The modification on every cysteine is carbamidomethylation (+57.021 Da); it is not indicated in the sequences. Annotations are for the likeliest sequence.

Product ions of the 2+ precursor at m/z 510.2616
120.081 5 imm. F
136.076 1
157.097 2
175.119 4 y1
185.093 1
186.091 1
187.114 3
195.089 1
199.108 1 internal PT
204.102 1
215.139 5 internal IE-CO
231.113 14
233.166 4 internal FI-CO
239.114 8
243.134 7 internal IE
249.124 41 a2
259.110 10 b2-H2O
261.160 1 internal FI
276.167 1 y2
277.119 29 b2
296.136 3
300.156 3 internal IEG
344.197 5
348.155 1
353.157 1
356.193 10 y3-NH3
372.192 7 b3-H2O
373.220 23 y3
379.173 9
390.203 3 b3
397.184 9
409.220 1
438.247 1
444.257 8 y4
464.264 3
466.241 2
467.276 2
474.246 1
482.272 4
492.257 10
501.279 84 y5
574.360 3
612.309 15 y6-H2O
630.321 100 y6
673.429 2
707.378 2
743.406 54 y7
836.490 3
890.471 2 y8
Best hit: EFIEGAPTR [near certain, 99%]
Formula: C45H70N12O15
Calculated mass: 1018.5084 Da
Explained intensity: 81%
Bonds covered: 8 of 8
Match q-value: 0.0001

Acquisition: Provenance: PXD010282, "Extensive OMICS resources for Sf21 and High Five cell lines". Species in the dataset: Spodoptera frugiperda and Trichoplusia ni. Sample details: strain: High Five; material: cells; extract: tryptic peptides, high pH reversed-phase prefractionated; method: MaxQuant Andromeda peak list, HCD FTMS. Enzymatic digestion was performed using trypsin. Where isotope peaks gave a fragment's charge, it was converted to its singly charged m/z.